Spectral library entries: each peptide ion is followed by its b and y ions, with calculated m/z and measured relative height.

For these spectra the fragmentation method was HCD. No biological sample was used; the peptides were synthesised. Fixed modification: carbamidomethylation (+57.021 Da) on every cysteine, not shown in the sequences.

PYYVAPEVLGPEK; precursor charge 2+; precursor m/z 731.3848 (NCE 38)
• 147.113;0.131 (y1)
• 261.123;1.000 (b2)
• 276.155;0.025 (y2)
• 373.208;0.300 (y3)
• 424.187;0.454 (b3)
• 430.230;0.677 (y4)
• 434.742;0.026 (y8^2)
• 470.261;0.033 (y9^2)
• 523.255;0.073 (b4)
• 543.314;0.336 (y5)
• 594.292;0.044 (b5)
• 642.382;0.138 (y6)
• 771.425;0.034 (y7)
• 868.477;0.354 (y8)
• 939.515;0.205 (y9)
• 1038.583;0.081 (y10)
• 1201.646;0.070 (y11)
• 1364.710;0.015 (y12)

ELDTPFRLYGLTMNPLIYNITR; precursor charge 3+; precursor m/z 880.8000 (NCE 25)
• 175.119;0.031 (y1)
• 243.134;0.036 (b2)
• 276.167;0.055 (y2)
• 358.161;0.033 (b3)
• 389.251;0.029 (y3)
• 390.224;0.009 (y6^2)
• 459.209;0.073 (b4)
• 495.293;0.684 (y8^2)
• 503.294;0.132 (y4)
• 552.314;0.169 (y9^2)
• 568.293;0.022 (b9^2)
• 596.803;0.042 (b10^2)
• 617.834;0.030 (y10^2)
• 653.346;0.142 (b11^2)
• 666.357;0.490 (y5)
• 668.358;0.038 (y11^2)
• 703.869;0.273 (b12^2)
• 753.411;0.011 (y13^2)
• 769.390;0.057 (b13^2)
• 779.441;0.354 (y6)
• 826.411;0.190 (b14^2)
• 859.431;0.039 (b7)
• 874.937;0.074 (b15^2)
• 892.525;0.179 (y7)
• 931.479;0.055 (b16^2)
• 972.515;0.055 (b8)
• 988.021;0.026 (b17^2)
• 989.578;1.000 (y8)
• 1069.553;0.014 (b18^2)
• 1091.596;0.119 (y18^2)
• 1103.621;0.333 (y9)
• 1135.578;0.086 (b9)
• 1142.120;0.048 (y19^2)
• 1192.600;0.074 (b10)
• 1199.633;0.088 (y20^2)
• 1234.661;0.101 (y10)
• 1305.684;0.168 (b11)
• 1335.709;0.067 (y11)
• 1406.731;0.119 (b12)
• 1505.814;0.014 (y13)
• 1537.772;0.087 (b13)
• 1651.815;0.127 (b14)

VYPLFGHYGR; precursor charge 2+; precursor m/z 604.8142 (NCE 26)
• 175.119;0.006 (y1)
• 232.140;0.007 (y2)
• 263.139;0.071 (b2)
• 295.146;0.003 (y5^2)
• 360.192;0.015 (b3)
• 368.680;0.023 (y6^2)
• 395.204;0.011 (y3)
• 425.222;0.018 (y7^2)
• 473.276;0.006 (b4)
• 473.748;1.000 (y8^2)
• 532.263;0.012 (y4)
• 555.280;0.099 (y9^2)
• 589.284;0.073 (y5)
• 620.344;0.006 (b5)
• 677.366;0.003 (b6)
• 736.353;0.123 (y6)
• 849.437;0.039 (y7)
• 946.489;0.281 (y8)
• 977.488;0.003 (b8)
• 1109.553;0.003 (y9)

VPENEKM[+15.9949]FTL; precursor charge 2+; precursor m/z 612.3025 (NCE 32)
• 132.102;0.133 (y1)
• 197.128;0.218 (b2)
• 233.150;0.424 (y2)
• 326.171;0.087 (b3)
• 380.218;0.019 (y3)
• 422.697;0.014 (b7^2)
• 440.214;0.044 (b4)
• 496.231;0.049 (b8^2)
• 527.253;0.044 (y4)
• 546.755;0.033 (b9^2)
• 562.768;1.000 (y9^2)
• 569.257;0.076 (b5)
• 655.348;0.123 (y5)
• 697.352;0.099 (b6)
• 784.391;0.064 (y6)
• 844.387;0.047 (b7)
• 898.434;0.292 (y7)
• 991.455;0.062 (b8)
• 1027.476;0.226 (y8)
• 1092.503;0.025 (b9)
• 1124.529;0.138 (y9)

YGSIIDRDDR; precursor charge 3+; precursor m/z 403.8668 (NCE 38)
• 175.119;1.000 (y1)
• 221.092;0.117 (b2)
• 281.141;0.510 (y4^2)
• 290.146;0.799 (y2)
• 308.124;0.019 (b3)
• 338.654;0.050 (y5^2)
• 395.196;0.152 (y6^2)
• 405.173;0.176 (y3)
• 451.738;0.055 (y7^2)
• 495.254;0.123 (y8^2)
• 523.765;0.357 (y9^2)
• 676.301;0.013 (y5)
• 789.385;0.012 (y6)

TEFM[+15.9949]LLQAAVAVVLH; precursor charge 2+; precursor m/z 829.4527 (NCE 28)
• 156.077;1.000 (y1)
• 231.098;0.352 (b2)
• 269.161;0.556 (y2)
• 368.229;0.344 (y3)
• 378.166;0.337 (b3)
• 467.298;0.133 (y4)
• 525.201;0.462 (b4)
• 538.335;0.194 (y5)
• 637.403;0.192 (y6)
• 638.285;0.376 (b5)
• 708.440;0.328 (y7)
• 714.408;0.141 (y13^2)
• 751.370;0.152 (b6)
• 779.477;0.600 (y8)
• 907.536;0.716 (y9)
• 950.465;0.059 (b8)
• 1020.620;0.571 (y10)
• 1133.704;0.292 (y11)
• 1191.608;0.073 (b11)
• 1280.740;0.081 (y12)
• 1427.808;0.074 (y13)

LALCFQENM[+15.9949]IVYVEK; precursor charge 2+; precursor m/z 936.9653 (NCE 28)
• 147.113;0.168 (y1)
• 185.128;0.415 (b2)
• 276.155;0.444 (y2)
• 298.213;0.201 (b3)
• 375.224;0.529 (y3)
• 458.243;0.191 (b4)
• 538.287;1.000 (y4)
• 605.312;0.116 (b5)
• 634.813;0.019 (y10^2)
• 637.356;0.395 (y5)
• 708.347;0.058 (y11^2)
• 733.370;0.099 (b6)
• 750.440;0.184 (y6)
• 788.363;0.221 (y12^2)
• 844.905;0.203 (y13^2)
• 862.413;0.076 (b7)
• 880.423;0.040 (y14^2)
• 897.475;0.107 (y7)
• 976.456;0.056 (b8)
• 1011.518;0.344 (y8)
• 1123.491;0.149 (b9)
• 1140.561;0.433 (y9)
• 1236.575;0.076 (b10)
• 1268.619;0.457 (y10)
• 1335.644;0.106 (b11)
• 1415.688;0.421 (y11)
• 1498.707;0.041 (b12)
• 1575.718;0.136 (y12)

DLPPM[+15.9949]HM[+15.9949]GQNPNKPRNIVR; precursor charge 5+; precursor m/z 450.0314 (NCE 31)
• 175.119;0.427 (y1)
• 229.118;0.196 (b2)
• 274.187;0.051 (y2)
• 365.224;0.253 (y9^3)
• 377.738;0.275 (y6^2)
• 441.785;0.167 (y7^2)
• 498.807;0.185 (y8^2)
• 547.333;1.000 (y9^2)
• 559.630;0.165 (y14^3)
• 604.355;0.585 (y10^2)
• 608.642;0.073 (y15^3)
• 640.993;0.172 (y16^3)
• 673.344;0.115 (y17^3)
• 696.895;0.376 (y12^2)
• 770.412;0.076 (y13^2)

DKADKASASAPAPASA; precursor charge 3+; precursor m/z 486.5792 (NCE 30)
• 177.087;0.735 (y2)
• 244.129;0.037 (b2)
• 345.177;0.144 (y4)
• 473.235;0.154 (b10^2)
• 521.762;0.215 (b11^2)
• 557.280;1.000 (b12^2)
• 558.288;0.075 (b5)
• 605.807;0.133 (b13^2)
• 629.325;0.051 (b6)
• 641.325;0.205 (b14^2)
• 829.405;0.039 (y10)
• 874.427;0.055 (b9)
• 900.442;0.074 (y11)
• 945.464;0.156 (b10)
• 1042.516;0.049 (b11)
• 1113.553;0.181 (b12)

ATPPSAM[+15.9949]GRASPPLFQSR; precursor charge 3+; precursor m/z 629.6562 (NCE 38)
• 173.092;0.191 (b2)
• 175.119;0.312 (y1)
• 262.151;0.039 (y2)
• 390.210;0.044 (y3)
• 422.737;0.215 (y7^2)
• 537.278;0.172 (y4)
• 608.333;0.169 (y11^2)
• 650.362;0.172 (y5)
• 681.851;0.024 (y12^2)
• 717.370;0.154 (y13^2)
• 747.415;0.291 (y6)
• 760.886;0.550 (y14^2)
• 809.412;1.000 (y15^2)
• 844.468;0.363 (y7)
• 857.938;0.188 (y16^2)
• 931.500;0.128 (y8)
• 1002.537;0.185 (y9)

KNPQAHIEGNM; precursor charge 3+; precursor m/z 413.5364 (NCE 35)
• 150.058;0.890 (y1)
• 243.145;0.417 (b2)
• 338.680;1.000 (b6^2)
• 395.222;0.224 (b7^2)
• 459.743;0.404 (b8^2)
• 488.254;0.372 (b9^2)
• 539.294;0.347 (b5)
• 676.353;0.874 (b6)

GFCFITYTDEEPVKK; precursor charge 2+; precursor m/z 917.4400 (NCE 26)
• 147.113;0.102 (y1)
• 205.097;0.089 (b2)
• 275.208;0.159 (y2)
• 365.128;0.503 (b3)
• 471.329;0.351 (y4)
• 512.196;0.255 (b4)
• 625.280;0.171 (b5)
• 729.414;0.148 (y6)
• 735.380;0.114 (y12^2)
• 815.395;0.292 (y13^2)
• 844.441;0.134 (y7)
• 945.489;0.397 (y8)
• 1108.552;0.415 (y9)
• 1209.600;1.000 (y10)
• 1322.684;0.344 (y11)
• 1469.752;0.215 (y12)

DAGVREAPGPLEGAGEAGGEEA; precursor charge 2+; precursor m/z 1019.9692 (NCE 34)
• 187.071;0.349 (b2)
• 219.098;0.130 (y2)
• 244.093;0.338 (b3)
• 343.161;0.023 (b4)
• 348.140;0.041 (y3)
• 405.162;0.032 (y4)
• 462.183;0.089 (y5)
• 499.262;0.154 (b5)
• 532.280;0.047 (b11^2)
• 533.220;0.148 (y6)
• 596.801;0.069 (b12^2)
• 625.312;0.104 (b13^2)
• 628.305;0.304 (b6)
• 660.831;0.050 (b14^2)
• 662.263;0.014 (y7)
• 689.341;0.052 (b15^2)
• 699.342;1.000 (b7)
• 719.284;0.060 (y8)
• 753.863;0.037 (b16^2)
• 789.381;0.021 (b17^2)
• 796.395;0.065 (b8)
• 817.892;0.017 (b18^2)
• 846.403;0.013 (b19^2)
• 847.343;0.085 (y10)
• 853.416;0.234 (b9)
• 950.469;0.032 (b10)
• 975.445;0.009 (b21^2)
• 976.385;0.021 (y11)
• 1063.553;0.182 (b11)
• 1186.522;0.026 (y13)
• 1192.596;0.276 (b12)
• 1243.544;0.010 (y14)
• 1249.617;0.065 (b13)
• 1320.654;0.119 (b14)
• 1340.596;0.099 (y15)
• 1377.676;0.036 (b15)
• 1506.718;0.052 (b16)
• 1577.755;0.016 (b17)

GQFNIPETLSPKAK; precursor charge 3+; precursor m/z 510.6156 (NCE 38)
• 147.113;0.145 (y1)
• 186.087;0.986 (b2)
• 218.150;0.249 (y2)
• 222.152;0.035 (y4^2)
• 265.668;0.042 (y5^2)
• 333.156;0.056 (b3)
• 346.245;0.110 (y3)
• 372.734;0.016 (y7^2)
• 437.256;0.023 (y8^2)
• 443.298;1.000 (y4)
• 447.199;0.033 (b4)
• 485.782;0.593 (y9^2)
• 530.330;0.551 (y5)
• 542.324;0.031 (y10^2)
• 560.283;0.053 (b5)
• 599.346;0.015 (y11^2)
• 643.414;0.223 (y6)
• 744.461;0.476 (y7)
• 873.504;0.234 (y8)
• 970.557;0.895 (y9)
• 1083.641;0.027 (y10)